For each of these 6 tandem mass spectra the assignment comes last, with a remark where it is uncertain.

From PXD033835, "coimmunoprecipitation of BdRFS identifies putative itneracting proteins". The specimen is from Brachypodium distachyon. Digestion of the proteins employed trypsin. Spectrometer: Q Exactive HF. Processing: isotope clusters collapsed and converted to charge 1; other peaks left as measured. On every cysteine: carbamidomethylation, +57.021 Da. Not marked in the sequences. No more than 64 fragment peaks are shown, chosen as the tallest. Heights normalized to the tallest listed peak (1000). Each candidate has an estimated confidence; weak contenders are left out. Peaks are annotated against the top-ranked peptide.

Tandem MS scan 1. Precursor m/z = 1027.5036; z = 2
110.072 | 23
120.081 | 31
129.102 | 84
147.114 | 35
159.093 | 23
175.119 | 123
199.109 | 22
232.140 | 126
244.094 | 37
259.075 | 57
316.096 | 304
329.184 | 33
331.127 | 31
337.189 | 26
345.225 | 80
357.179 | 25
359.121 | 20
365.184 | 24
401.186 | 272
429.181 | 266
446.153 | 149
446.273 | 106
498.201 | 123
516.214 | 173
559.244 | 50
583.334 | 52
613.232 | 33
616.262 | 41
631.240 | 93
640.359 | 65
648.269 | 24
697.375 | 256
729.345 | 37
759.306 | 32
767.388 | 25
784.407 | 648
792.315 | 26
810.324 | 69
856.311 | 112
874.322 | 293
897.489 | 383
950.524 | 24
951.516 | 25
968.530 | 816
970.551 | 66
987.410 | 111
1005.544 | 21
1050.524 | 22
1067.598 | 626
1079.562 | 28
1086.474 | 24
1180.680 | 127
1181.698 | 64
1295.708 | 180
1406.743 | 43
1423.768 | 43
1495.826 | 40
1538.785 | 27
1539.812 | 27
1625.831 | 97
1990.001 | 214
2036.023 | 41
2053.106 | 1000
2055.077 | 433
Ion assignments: {"y1 +R": 175.119, "y2 +G": 232.140, "y3 +L": 345.225, "y4 +T": 446.273, "y5 +H": 583.334, "y6 +G": 640.359, "y7 +G": 697.375, "y8 +S": 784.407, "y9 +L": 897.489, "y10 +A": 968.530, "y11 +V": 1067.598, "y12 +I": 1180.680, "y13 +D": 1295.708, "y14 +Q": 1423.768, "y15 +D": 1538.785, "y16 +S": 1625.831, "b2 +[-17.0265]-QM[+15.9949]": 259.075, "b3 +G": 316.096, "b4 +L": 429.181, "b5 +S": 516.214, "b6 +D": 631.240, "b7 +Q": 759.306, "b8 +D": 874.322, "b9 +I": 987.410, "b10 +V": 1086.474, "y10-H2O": 950.524, "y14-NH3": 1406.743, "b4-CH4SO": 365.184, "b5-H2O": 498.201, "b6-H2O": 613.232, "b8-CH4SO": 810.324, "b8-H2O": 856.311, "a4": 401.186, "int DQ": 244.094, "int ALSG": 329.184, "int SDQ": 331.127, "int QDI": 357.179, "int DQD": 359.121, "int SDQD": 446.153, "immonium H": 110.072}
Assignment: [-17.0265]-QM[+15.9949]GLSDQDIVALSGGHTLGR
Reliability: 99%
Lower-ranked matches: -
Theoretical neutral mass: 2052.9899 Da
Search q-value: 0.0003

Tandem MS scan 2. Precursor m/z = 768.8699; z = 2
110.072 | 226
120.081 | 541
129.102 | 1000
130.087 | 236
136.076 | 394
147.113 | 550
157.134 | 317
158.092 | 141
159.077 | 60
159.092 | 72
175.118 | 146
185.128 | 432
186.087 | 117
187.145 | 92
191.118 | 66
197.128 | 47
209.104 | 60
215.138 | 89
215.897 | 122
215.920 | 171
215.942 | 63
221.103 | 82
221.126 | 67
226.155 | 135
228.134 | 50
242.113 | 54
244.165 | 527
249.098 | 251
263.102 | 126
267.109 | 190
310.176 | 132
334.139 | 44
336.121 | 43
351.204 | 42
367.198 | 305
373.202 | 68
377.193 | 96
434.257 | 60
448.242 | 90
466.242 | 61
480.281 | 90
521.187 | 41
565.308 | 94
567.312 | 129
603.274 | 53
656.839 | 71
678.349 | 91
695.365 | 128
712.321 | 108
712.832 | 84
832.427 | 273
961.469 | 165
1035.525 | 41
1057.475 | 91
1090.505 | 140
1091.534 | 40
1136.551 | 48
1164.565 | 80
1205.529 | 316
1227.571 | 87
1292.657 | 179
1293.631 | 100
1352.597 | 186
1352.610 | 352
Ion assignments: {"y1 +K": 147.113, "y2 +Y": 310.176, "y3 +G": 367.198, "y4 +L": 480.281, "y5 +S": 567.312, "y6 +Q": 695.365, "y7 +H": 832.427, "y8 +E": 961.469, "y9 +E": 1090.505, "y10 +D": 1205.529, "y10 2+": 603.274, "y11 +F": 1352.610, "y12 2+ +A": 712.321, "b2 +LA": 185.128, "b9": 1057.475, "b11 +LG": 1227.571, "y1-H2O": 129.102, "y1-NH3": 130.087, "y6-NH3": 678.349, "a2": 157.134, "int EH-H2O": 249.098, "int FD": 263.102, "int EH": 267.109, "int AFD": 334.139, "int HQSL": 466.242, "int FDEE": 521.187, "immonium H": 110.072, "immonium F": 120.081, "immonium Y": 136.076}
Assignment: LAFDEEHQSLGYK
Reliability: 99%
Lower-ranked matches: -
Theoretical neutral mass: 1535.7256 Da
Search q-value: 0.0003
Organism: Brachypodium distachyon

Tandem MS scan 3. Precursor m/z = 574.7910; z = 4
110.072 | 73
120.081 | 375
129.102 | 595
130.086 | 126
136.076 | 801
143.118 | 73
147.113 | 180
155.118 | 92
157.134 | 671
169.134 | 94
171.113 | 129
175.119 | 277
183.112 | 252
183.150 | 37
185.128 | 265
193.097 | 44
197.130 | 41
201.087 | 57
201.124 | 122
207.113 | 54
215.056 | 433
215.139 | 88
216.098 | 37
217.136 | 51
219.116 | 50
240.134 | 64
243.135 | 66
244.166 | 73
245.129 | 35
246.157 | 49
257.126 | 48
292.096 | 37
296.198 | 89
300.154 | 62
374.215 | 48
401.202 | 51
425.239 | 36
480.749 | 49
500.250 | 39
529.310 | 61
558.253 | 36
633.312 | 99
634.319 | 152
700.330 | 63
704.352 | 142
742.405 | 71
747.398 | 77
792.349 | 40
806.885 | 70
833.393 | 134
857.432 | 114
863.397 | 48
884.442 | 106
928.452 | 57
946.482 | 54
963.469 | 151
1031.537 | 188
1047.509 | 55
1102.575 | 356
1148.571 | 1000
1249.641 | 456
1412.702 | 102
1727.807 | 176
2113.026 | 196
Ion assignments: {"y1 +R": 175.119, "y9 2+": 480.749, "y10 +A": 1031.537, "y11 +A": 1102.575, "y12 +F": 1249.641, "y13 +Y": 1412.702, "y15 2+ +EA": 806.885, "y16 +D": 1727.807, "y17 2+ +K": 928.452, "b2 +AL": 185.128, "b9": 884.442, "b10 +Y": 1047.509, "b12 2+ +FA": 633.312, "a2": 157.134, "precursor 2+": 1148.571, "int EA": 201.087, "int QS": 216.098, "int AGQ": 257.126, "immonium F": 120.081, "immonium Y": 136.076}
Assignment: ALAGQKDEAYFAANAAAQSSRR
Reliability: 90%
Lower-ranked matches: -
Theoretical neutral mass: 2295.1356 Da
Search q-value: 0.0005
Organism: Brachypodium distachyon

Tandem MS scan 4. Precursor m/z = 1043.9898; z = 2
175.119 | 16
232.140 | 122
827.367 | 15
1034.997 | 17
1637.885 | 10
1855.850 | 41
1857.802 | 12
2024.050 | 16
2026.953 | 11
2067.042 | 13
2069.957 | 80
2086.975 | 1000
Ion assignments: {"y1 +R": 175.119, "y2 +G": 232.140, "y7": 827.367, "b16": 1855.850, "precursor-H2O 2+": 1034.997, "precursor": 2086.975}
Assignment: VGFVFREHNSSPGYYDGR
Reliability: 60%
Lower-ranked matches: -

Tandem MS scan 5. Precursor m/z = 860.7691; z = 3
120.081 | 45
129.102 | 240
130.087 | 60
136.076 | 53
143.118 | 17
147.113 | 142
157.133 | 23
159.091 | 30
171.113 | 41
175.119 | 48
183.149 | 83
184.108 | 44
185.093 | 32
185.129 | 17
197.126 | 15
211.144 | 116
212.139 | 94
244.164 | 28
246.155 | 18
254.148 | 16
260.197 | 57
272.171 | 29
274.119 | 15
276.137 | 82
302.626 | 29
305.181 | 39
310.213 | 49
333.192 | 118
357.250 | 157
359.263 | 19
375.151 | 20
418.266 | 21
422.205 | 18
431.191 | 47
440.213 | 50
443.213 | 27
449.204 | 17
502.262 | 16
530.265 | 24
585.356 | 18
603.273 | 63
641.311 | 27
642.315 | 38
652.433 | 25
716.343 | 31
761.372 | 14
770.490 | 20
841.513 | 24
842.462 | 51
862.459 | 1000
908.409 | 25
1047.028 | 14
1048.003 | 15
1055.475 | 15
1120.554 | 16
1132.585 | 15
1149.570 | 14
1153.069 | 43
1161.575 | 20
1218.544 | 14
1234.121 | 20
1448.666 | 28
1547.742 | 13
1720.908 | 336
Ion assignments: {"y1 +K": 147.113, "y2 +I": 260.197, "y3 +P": 357.250, "y5 +LD": 585.356, "y7 +GK": 770.490, "y8 +A": 841.513, "y14": 1448.666, "y15 +V": 1547.742, "y20 2+": 1048.003, "y22 2+ +PL": 1153.069, "b2 +M[+15.9949]K": 276.137, "b10": 1132.585, "y1-H2O": 129.102, "y1-NH3": 130.087, "b2-CH4SO": 212.139, "b14-NH3 2+": 716.343, "immonium Y": 136.076}
Assignment: M[+15.9949]KPLVYGLDVGSDGCMAGKLDPIK
Reliability: 90%
Lower-ranked matches: -
Theoretical neutral mass: 2579.2798 Da
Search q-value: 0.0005
Organism: Brachypodium distachyon

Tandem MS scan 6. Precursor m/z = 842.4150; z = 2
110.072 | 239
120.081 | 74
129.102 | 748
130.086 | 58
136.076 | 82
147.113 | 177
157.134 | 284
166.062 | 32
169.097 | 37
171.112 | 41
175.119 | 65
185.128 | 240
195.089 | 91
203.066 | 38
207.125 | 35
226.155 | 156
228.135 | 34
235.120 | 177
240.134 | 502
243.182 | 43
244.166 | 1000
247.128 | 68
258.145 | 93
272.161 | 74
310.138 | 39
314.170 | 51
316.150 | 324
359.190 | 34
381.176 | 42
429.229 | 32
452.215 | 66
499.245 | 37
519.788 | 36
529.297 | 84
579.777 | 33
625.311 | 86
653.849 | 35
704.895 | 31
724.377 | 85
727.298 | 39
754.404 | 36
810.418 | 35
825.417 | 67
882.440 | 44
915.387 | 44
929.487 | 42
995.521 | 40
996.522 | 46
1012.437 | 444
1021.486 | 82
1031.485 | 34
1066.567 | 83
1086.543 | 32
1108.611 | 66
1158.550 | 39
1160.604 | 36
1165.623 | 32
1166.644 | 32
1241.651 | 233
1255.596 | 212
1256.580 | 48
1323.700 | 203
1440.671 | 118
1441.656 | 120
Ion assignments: {"y1 +K": 147.113, "y2 +P": 244.166, "y3 +D": 359.190, "y5 +AV": 529.297, "y9": 1021.486, "y10 +H": 1158.550, "y10 2+": 579.777, "y11 +P": 1255.596, "b2 +SD": 203.066, "b3 +L": 316.150, "b4 +L": 429.229, "b7 +PHF": 810.418, "b13": 1440.671, "y1-H2O": 129.102, "y1-NH3": 130.086, "y2-H2O": 226.155, "immonium H": 110.072, "immonium F": 120.081}
Assignment: SDLLPHFETDAVDPK
Reliability: 99%
Lower-ranked matches: -
Theoretical neutral mass: 1682.8152 Da
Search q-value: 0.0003
Organism: Brachypodium distachyon